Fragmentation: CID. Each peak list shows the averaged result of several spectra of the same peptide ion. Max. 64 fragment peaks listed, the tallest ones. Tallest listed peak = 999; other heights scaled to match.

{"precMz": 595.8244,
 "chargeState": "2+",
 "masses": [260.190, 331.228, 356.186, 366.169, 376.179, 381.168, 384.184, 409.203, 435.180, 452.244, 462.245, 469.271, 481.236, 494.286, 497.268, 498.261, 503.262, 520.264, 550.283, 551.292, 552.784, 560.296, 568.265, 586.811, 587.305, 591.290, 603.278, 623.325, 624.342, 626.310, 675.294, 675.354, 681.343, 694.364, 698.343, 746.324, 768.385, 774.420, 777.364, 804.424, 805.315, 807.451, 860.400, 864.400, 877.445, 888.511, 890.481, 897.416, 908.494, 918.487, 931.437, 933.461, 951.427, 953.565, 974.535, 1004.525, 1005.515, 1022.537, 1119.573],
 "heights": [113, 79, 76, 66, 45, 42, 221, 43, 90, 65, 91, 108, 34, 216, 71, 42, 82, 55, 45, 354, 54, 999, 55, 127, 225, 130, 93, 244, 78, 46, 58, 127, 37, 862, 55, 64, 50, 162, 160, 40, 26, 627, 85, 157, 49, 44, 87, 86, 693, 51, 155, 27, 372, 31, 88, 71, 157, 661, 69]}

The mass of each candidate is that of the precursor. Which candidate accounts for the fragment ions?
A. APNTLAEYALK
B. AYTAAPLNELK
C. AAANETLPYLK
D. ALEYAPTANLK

The peptide is APNTLAEYALK (A).

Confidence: confident
Identified fragments: {"y10++": 560.30, "y6": 694.36, "y8": 908.49, "y9": 1022.54, "y7": 807.45, "y5": 623.33, "prec-NH3++": 587.31, "b4": 384.18, "y4": 494.29, "y9-NH3": 1005.52, "b9": 931.44, "prec-H2O++": 586.81, "y2": 260.19, "a5": 469.27, "internal AEYA": 435.18, "y8-H2O": 890.48, "b8": 860.40, "y9-NH3++": 503.26, "y3": 331.23, "a4": 356.19, "b5": 497.27, "y9-H2O": 1004.53, "y10": 1119.57, "b4-H2O": 366.17, "internal PNTLAE": 626.31, "b6-H2O": 550.28}